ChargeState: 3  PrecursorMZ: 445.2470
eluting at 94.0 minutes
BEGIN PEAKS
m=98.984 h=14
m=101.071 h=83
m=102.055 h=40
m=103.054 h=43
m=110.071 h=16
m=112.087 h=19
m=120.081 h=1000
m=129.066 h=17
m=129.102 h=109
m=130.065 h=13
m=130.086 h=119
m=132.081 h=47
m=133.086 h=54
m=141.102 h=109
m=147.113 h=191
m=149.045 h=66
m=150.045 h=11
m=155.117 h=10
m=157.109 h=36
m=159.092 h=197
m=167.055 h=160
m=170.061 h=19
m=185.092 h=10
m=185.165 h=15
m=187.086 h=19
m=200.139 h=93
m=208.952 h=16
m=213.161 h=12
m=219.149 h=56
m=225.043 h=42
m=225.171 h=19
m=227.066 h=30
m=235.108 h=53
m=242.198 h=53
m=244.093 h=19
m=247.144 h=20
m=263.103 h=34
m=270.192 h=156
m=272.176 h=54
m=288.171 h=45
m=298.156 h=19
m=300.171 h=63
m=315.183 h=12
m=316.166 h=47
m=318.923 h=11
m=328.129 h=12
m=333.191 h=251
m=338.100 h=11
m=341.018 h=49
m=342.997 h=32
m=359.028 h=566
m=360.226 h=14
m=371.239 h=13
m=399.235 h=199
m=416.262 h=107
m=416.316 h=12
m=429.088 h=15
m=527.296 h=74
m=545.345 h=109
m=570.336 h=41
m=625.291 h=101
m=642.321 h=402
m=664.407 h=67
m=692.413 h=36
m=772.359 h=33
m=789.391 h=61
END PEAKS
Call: RLEQDFVLWK [firm, 99%]
Modifications: none
Calculated mass: 1332.7190 Da
Precursor error: +0.1 ppm
Cleavages seen: 7 of 9
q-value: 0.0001
Protein: Cysteine--tRNA ligase (cysS, P41259)
Organism: Helicobacter pylori
Order taken from the database: R1-L2, V7-L8
Assignments: y(1) = 147.11 | y(2) = 333.19 | y(4) = 545.35 | y(5) = 692.41 | b(2) = 270.19 | b(3) = 399.24 | b(4) = 527.30 | b(5) = 642.32 | b(6) = 789.39 | y(1)-H2O = 129.10 | y(1)-NH3 = 130.09 | y(2)-H2O = 315.18 | y(2)-NH3 = 316.17 | b(5)-NH3 = 625.29 | b(6)-NH3 = 772.36 | a(2) = 242.20 | a(3) = 371.24 | int VL-CO = 185.17 | int VL = 213.16 | int FV-CO = 219.15 | int DF-CO = 235.11 | int QD = 244.09 | int FV = 247.14 | int DF = 263.10 | int LW-CO = 272.18 | int LW = 300.17 | int FVL = 360.23 | imm. Q = 101.07 | imm. E = 102.06 | imm. R-NH3 = 112.09 | imm. F = 120.08 | imm. W = 159.09

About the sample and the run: The sample: organism: Helicobacter pylori. Digest: trypsin.